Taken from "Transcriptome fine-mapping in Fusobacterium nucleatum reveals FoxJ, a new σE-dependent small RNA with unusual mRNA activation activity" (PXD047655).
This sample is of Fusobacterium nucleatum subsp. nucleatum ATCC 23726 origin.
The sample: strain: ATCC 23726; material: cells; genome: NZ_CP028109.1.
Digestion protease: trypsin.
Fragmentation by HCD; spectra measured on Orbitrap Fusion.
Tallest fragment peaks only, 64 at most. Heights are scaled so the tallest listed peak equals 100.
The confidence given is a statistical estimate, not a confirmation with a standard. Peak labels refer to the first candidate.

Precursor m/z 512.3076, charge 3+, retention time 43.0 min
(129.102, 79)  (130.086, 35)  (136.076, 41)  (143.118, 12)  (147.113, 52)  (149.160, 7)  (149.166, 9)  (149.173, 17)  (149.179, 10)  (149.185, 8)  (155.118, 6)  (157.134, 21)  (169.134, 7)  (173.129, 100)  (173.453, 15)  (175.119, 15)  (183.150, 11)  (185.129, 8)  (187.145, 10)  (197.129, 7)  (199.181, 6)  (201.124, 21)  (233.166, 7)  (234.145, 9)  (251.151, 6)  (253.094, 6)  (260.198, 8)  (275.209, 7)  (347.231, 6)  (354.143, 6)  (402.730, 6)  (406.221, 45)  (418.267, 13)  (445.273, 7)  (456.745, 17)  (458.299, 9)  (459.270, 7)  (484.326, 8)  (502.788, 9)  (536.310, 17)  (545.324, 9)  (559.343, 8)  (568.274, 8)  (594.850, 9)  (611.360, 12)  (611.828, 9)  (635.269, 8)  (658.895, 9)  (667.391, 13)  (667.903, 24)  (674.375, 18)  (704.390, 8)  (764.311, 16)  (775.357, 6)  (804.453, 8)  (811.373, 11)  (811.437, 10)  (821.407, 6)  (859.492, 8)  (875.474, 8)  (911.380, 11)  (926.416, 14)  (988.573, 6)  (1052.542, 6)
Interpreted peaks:
m/z 147.11: y1 +K
m/z 347.23: y3 +TV
m/z 418.27: y4 +A
m/z 611.36: y11^2
m/z 667.90: y12^2 +I
m/z 201.12: b2 +SI
m/z 502.79: b9^2
m/z 594.85: b11^2 +IA
m/z 129.10: y1-18
m/z 130.09: y1-17
m/z 658.90: y12-18^2
m/z 173.13: a2
Putative IDs:
  SIIGRKPN[Deamidated]HIATVK (medium)
Neutral mass: 1533.901 Da